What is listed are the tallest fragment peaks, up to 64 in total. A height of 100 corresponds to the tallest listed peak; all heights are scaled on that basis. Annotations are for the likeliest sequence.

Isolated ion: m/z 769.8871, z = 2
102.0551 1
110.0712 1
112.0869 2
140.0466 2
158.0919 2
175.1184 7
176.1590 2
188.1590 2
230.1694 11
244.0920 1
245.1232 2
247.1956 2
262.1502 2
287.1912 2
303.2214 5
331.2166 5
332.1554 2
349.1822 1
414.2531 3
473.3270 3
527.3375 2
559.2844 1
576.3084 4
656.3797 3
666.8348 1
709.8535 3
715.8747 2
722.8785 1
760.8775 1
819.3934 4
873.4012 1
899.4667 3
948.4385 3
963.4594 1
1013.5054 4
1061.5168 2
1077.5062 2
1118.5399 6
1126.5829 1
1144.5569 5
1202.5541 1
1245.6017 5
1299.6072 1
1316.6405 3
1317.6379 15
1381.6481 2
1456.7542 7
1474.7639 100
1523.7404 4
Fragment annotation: immonium E = 102.0551 | immonium R-17 = 112.0869 | y1-17 = 158.0919 | y1 = 175.1184 | tag ion = 230.1694 | y2-17 = 245.1232 | y2 = 262.1502 | a1 = 303.2214 | b1 = 331.2166 | y3-17 = 332.1554 | y3 = 349.1822 | b2-64 = 414.2531 | b3-64 = 527.3375 | y5-17 = 559.2844 | y5 = 576.3084 | b4-64 = 656.3797 | p-18^2 = 760.8775 | y7 = 819.3934 | b6-64 = 899.4667 | y8 = 948.4385 | b6 = 963.4594 | b7-64 = 1013.5054 | y9 = 1061.5168 | b7 = 1077.5062 | y10-64 = 1144.5569
Best candidate: [TMT6plex]-TM[Oxidation]IENENISSR
Chance of being right: 0.99
Other possibilities: none close
Modified residues: a TMT 6/10/11-plex tag on the N-terminus and oxidation on M2
Mass error: -0.8 ppm
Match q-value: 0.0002
Source protein: CYRIA/CYRIB Rac1 binding domain-containing protein (NEMVEDRAFT_v1g237060, A7SA43)
Observed mass: 1537.760 Da
Order taken from the database: N5-E6

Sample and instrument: The origin of the sample is Nematostella vectensis. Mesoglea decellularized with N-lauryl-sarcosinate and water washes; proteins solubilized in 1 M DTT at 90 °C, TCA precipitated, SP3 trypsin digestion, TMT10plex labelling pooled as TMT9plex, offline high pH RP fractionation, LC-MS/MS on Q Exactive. The sample: material: decellularized mesoglea (extracellular matrix). Proteolysis: trypsin. Acquisition was done on Q Exactive.